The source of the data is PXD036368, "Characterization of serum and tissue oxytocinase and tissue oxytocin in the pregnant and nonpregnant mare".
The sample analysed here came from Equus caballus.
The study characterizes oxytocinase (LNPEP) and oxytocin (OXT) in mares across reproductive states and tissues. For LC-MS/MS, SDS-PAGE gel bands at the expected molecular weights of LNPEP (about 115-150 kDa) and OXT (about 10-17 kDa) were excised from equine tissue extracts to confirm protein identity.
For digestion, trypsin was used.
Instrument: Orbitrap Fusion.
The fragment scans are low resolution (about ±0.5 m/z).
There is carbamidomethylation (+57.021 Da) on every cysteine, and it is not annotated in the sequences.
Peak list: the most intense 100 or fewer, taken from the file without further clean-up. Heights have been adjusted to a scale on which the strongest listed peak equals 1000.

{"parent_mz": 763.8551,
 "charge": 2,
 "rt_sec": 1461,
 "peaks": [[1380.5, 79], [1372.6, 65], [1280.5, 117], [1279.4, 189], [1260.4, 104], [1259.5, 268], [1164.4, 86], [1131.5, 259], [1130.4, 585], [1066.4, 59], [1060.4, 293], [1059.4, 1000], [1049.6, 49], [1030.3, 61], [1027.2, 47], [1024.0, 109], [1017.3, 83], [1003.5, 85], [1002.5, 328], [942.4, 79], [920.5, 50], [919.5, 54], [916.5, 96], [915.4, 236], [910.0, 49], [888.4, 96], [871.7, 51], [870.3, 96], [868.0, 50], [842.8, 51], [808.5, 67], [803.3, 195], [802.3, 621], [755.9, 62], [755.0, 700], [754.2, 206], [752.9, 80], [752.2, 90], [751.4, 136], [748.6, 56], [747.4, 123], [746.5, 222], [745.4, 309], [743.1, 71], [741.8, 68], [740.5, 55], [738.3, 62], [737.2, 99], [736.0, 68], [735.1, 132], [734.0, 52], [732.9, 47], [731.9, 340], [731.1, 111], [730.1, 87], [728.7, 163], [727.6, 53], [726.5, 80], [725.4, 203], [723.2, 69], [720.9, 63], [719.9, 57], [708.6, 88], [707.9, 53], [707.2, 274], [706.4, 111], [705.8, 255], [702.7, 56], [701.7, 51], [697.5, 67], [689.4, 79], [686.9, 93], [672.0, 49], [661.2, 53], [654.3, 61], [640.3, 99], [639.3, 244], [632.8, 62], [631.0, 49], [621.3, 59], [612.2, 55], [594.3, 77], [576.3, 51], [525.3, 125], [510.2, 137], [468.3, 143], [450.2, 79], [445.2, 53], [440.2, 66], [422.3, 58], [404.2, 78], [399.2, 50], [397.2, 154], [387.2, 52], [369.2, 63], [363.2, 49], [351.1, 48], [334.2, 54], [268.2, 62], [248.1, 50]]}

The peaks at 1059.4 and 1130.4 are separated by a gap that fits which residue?
A difference of 71.0 is observed; it matches alanine (A), residue mass 71.0.

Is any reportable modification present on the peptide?
Affirmative: oxidation on M11.

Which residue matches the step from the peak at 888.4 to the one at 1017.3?
Between the peaks lies a gap of 128.9, matching glutamate (E), for which the residue mass is 129.0.

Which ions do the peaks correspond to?
248.1 y2 | 363.2 y3 | 510.2 y4 | 639.3 y5 | 802.3 y6 | 915.4 y7 | 1002.5 y8 | 1059.4 y9 | 1130.4 y10 | 1259.5 y11 | 1372.6 y12 | 686.9 y12++ | 268.2 b3 | 397.2 b4 | 468.3 b5 | 525.3 b6 | 612.2 b7 | 725.4 b8 | 888.4 b9 | 1017.3 b10 | 1164.4 b11 | 1279.4 b12 | 450.2 b5-H2O | 594.3 b7-H2O | 369.2 a4 | 440.2 a5 | 755.0 p-H2O++ | 640.3 y5 13C | 726.5 b8 13C | 803.3 y6 13C | 916.5 y7 13C | 1003.5 y8 13C | 1060.4 y9 13C | 1131.5 y10 13C | 1260.4 y11 13C | 1280.5 b12 13C

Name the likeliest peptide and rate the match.
GPLEAGSLYEM[Oxidation]DTK
How sure: near certain

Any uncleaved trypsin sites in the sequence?
Zero.